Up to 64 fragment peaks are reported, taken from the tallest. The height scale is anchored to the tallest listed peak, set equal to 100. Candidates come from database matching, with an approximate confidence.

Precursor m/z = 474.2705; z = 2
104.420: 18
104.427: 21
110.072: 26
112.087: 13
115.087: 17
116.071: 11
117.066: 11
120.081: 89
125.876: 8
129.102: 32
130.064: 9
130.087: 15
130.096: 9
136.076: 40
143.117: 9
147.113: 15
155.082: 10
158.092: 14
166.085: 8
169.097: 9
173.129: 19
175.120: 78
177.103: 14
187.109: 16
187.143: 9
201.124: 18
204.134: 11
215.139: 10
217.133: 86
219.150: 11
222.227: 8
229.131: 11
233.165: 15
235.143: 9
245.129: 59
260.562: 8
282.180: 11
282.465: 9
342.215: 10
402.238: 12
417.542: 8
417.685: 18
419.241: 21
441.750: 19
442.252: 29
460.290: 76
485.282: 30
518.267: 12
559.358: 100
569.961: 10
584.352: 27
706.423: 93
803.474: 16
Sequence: GSPFVTLAR [near certain, 99%]
Modified residues: none; Molecular formula: C43H70N12O12; Explained intensity: 57%; Bond coverage: 5 of 8; Species: Bordetella bronchiseptica; Precursor neutral mass: 946.526 Da
Peak identities:
104.420: 18 "?"
104.427: 21 "?"
110.072: 26 "?"
112.087: 13 "imm R-NH3"
115.087: 17 "?"
116.071: 11 "?"
117.066: 11 "a_2"
120.081: 89 "imm F"
125.876: 8 "?"
129.102: 32 "?"
130.064: 9 "?"
130.087: 15 "?"
130.096: 9 "?"
136.076: 40 "?"
143.117: 9 "?"
147.113: 15 "?"
155.082: 10 "?"
158.092: 14 "y_1-NH3"
166.085: 8 "?"
169.097: 9 "?"
173.129: 19 "internal-VT-CO"
175.120: 78 "y_1"
177.103: 14 "?"
187.109: 16 "?"
187.143: 9 "internal-TL-CO"
201.124: 18 "internal-VT"
204.134: 11 "?"
215.139: 10 "internal-TL"
217.133: 86 "internal-PF-CO"
219.150: 11 "?"
222.227: 8 "?"
229.131: 11 "y_2-NH3"
233.165: 15 "?"
235.143: 9 "?"
245.129: 59 "internal-PF"
260.562: 8 "?"
282.180: 11 "?"
282.465: 9 "?"
342.215: 10 "y_3-NH3"
402.238: 12 "y_7²⁺"
417.542: 8 "?"
417.685: 18 "?"
419.241: 21 "?"
441.750: 19 "?"
442.252: 29 "?"
460.290: 76 "y_4"
485.282: 30 "?"
518.267: 12 "?"
559.358: 100 "y_5"
569.961: 10 "?"
584.352: 27 "?"
706.423: 93 "y_6"
803.474: 16 "y_7"

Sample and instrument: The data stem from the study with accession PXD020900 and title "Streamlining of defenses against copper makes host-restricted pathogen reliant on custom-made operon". Species: Bordetella bronchiseptica. Conditions of this sample: material: cells; medium: Stainer-Scholte medium. Peptides were generated by digestion with trypsin. Spectra from Q Exactive.